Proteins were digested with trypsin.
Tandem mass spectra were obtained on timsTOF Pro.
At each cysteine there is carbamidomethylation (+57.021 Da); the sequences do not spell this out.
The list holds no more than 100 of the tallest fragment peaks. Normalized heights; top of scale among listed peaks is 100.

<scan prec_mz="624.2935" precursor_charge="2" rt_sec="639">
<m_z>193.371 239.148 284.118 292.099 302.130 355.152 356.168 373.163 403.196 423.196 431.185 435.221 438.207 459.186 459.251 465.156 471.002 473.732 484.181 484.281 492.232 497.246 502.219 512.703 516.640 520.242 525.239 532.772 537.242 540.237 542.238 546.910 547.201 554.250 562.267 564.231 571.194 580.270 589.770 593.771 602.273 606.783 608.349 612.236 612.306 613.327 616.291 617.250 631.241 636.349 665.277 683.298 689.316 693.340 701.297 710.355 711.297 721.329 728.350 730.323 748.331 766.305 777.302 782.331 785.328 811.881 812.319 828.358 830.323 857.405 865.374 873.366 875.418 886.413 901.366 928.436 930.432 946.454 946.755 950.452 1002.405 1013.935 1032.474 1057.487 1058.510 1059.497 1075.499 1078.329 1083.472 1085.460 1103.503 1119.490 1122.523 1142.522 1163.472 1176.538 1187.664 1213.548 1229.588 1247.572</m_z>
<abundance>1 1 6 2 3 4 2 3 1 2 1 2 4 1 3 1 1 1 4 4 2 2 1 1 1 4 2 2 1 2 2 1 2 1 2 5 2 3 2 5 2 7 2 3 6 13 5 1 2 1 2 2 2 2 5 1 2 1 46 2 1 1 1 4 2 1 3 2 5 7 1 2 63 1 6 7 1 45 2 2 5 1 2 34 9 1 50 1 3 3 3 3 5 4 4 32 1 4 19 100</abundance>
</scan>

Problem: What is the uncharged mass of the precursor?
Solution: Take the m/z, subtract 1.00728, multiply what remains by 2, and you get 1246.572 Da.

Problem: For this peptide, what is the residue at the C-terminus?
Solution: That is lysine (K).

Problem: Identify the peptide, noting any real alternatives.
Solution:
#1 ATEAFDEHTVK	99%

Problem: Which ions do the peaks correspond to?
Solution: b3-H2O+ (284.118); b3+ (302.130); b4-H2O+ (355.152); y6-NH3++ (356.168); b4+ (373.163); y7++ (438.207); y8++ (473.732); y4+ (484.281); b5-H2O+ (502.219); b5+ (520.242); b10-H2O++ (542.238); y10-NH3++ (580.270); y5+ (613.327); b6-H2O+ (617.250); y6-H2O+ (710.355); y6+ (728.350); y7-H2O+ (857.405); a8+ (873.366); y7+ (875.418); b8+ (901.366); y8-H2O+ (928.436); y8+ (946.454); b9+ (1002.405); y9-H2O+ (1057.487); y9+ (1075.499); b10-H2O+ (1083.472); y10+ (1176.538); p+ (1247.572)

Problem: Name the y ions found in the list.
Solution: y4, y5, y6, y7, y8, y9 and y10.

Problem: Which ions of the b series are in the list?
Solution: b3, b4, b5, b8 and b9.